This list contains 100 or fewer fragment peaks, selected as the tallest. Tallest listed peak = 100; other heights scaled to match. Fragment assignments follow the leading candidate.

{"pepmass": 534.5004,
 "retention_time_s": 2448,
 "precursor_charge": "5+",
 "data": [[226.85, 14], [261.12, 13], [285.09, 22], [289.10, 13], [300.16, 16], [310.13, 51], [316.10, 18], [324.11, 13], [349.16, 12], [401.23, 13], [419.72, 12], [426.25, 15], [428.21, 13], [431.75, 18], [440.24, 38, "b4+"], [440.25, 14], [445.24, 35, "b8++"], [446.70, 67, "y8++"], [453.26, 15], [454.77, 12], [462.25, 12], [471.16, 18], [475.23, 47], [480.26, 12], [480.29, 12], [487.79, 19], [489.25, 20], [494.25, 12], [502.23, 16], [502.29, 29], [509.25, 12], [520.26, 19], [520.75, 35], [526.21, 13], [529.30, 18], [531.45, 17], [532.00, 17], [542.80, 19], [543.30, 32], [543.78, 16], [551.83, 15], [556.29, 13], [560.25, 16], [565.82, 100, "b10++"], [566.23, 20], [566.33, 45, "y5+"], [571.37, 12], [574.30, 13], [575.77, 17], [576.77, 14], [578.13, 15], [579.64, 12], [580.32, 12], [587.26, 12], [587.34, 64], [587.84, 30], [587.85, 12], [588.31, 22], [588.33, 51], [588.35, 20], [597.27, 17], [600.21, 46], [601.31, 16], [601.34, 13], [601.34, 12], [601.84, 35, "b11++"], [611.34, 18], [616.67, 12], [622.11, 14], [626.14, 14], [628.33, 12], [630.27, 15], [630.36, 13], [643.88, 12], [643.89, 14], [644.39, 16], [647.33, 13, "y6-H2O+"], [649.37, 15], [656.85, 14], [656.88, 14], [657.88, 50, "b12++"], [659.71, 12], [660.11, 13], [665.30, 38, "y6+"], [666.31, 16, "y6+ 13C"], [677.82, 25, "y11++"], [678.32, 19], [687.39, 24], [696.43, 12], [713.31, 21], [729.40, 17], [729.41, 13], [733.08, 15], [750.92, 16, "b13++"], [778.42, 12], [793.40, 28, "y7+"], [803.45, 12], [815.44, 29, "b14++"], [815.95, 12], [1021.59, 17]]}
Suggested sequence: GLLRRGVHIQALWEFVKVQGM(ox)SK
Match confidence: 99%
Competing matches: -
Theoretical neutral mass: 2667.4795 Da
Error: -5.2 ppm
Share of listed intensity explained: 26%
Bond coverage: 11 of 22
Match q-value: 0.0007
Order taken from the database: G1-R4, R5-H8, I9-Q10, Q19-K23

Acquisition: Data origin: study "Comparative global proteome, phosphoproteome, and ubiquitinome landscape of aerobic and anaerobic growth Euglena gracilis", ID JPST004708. This sample is of Euglena gracilis origin. Recorded for this sample: strain: NIES-48; material: cells; treatment: aerobic; medium: nitrogen-free modified Cramer-Myers medium pH 3.5; extract: K-epsilon-GG ubiquitin remnant peptide enrichment; method: timsTOF HT, 60 min gradient, DDA. The digesting enzyme was trypsin. Fragments were measured at unit resolution, so match them within 0.5 m/z.